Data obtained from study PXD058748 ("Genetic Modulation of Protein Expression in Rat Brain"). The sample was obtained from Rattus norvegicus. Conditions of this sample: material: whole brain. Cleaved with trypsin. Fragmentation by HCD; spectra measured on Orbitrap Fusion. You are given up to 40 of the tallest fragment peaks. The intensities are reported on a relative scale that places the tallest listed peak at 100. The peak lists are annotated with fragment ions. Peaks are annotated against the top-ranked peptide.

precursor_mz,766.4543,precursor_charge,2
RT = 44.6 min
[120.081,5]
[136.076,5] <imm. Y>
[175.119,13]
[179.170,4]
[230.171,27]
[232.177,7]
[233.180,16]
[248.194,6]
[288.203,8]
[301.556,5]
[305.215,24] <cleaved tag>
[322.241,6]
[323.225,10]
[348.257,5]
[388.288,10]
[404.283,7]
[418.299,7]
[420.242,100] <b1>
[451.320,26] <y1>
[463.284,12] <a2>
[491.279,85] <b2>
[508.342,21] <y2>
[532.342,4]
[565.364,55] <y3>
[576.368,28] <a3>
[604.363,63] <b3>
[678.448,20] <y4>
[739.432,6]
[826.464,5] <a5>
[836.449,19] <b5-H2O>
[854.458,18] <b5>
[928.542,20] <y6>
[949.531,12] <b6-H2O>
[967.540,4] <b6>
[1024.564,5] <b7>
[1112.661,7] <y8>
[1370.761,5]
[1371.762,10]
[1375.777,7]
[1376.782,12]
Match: (+304.21)-DAIYSLGGK(+304.21) 99%
PTMs: a TMTpro tag on the N-terminus and a TMTpro tag on K9
Chemical formula: C57[13C]14H116N12[15N]4O20
Calculated monoisotopic mass: 1530.8903 Da
Intensity explained: 75%
Order taken from the database: Y4-S5